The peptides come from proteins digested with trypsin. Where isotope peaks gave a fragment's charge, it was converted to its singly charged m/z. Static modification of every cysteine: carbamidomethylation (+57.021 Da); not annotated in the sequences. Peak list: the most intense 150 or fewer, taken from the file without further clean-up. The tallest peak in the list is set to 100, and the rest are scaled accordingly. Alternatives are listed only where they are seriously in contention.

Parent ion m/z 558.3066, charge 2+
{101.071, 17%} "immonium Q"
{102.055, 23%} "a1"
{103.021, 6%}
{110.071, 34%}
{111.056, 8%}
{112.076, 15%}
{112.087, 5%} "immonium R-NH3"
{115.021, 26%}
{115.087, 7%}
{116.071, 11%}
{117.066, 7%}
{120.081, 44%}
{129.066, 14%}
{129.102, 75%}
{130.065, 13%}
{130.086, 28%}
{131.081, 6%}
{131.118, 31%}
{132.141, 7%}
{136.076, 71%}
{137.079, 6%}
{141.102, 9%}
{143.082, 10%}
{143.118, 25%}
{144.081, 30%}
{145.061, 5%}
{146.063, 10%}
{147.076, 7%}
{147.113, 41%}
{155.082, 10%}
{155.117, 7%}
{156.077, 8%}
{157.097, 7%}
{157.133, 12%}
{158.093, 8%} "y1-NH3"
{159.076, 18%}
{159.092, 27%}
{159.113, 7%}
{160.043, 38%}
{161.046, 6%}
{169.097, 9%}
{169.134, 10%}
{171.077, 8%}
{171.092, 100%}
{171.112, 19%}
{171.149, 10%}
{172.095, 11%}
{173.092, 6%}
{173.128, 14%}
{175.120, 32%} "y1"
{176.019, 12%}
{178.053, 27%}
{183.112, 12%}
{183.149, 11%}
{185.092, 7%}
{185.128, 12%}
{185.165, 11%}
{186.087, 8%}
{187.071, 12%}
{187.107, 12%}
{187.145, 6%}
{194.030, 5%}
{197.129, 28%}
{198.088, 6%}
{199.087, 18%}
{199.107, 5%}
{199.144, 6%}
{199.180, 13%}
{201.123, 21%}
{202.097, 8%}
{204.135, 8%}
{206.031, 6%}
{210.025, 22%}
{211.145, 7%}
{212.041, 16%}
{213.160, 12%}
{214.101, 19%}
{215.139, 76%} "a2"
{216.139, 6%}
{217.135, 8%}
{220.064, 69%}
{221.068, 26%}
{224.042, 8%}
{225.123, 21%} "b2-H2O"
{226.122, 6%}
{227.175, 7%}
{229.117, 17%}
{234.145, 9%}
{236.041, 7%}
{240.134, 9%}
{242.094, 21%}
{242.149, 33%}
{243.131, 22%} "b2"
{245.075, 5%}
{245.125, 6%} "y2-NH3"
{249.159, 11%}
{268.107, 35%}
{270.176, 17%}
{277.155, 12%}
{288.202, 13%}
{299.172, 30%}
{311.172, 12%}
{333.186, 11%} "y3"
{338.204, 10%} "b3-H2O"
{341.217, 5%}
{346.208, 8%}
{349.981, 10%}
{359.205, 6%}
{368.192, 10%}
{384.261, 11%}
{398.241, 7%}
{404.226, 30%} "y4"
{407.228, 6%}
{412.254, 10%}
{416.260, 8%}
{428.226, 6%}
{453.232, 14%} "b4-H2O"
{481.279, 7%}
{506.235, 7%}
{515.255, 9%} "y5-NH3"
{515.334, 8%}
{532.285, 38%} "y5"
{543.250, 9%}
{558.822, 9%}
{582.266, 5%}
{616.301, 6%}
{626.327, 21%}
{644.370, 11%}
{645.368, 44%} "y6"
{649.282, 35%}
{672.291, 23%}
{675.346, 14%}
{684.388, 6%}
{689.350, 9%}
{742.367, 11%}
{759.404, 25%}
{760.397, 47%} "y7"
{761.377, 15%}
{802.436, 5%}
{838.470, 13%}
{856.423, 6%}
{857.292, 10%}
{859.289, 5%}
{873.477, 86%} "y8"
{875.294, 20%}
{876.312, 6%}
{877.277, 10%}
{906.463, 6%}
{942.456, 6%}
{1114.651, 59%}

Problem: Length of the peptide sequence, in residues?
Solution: 10 residues.

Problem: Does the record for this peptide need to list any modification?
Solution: Negative.

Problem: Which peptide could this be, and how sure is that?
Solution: EILDLQAASR - 99%

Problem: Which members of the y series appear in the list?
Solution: y1, y3, y4, y5, y6, y7 and y8.

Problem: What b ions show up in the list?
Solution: b2.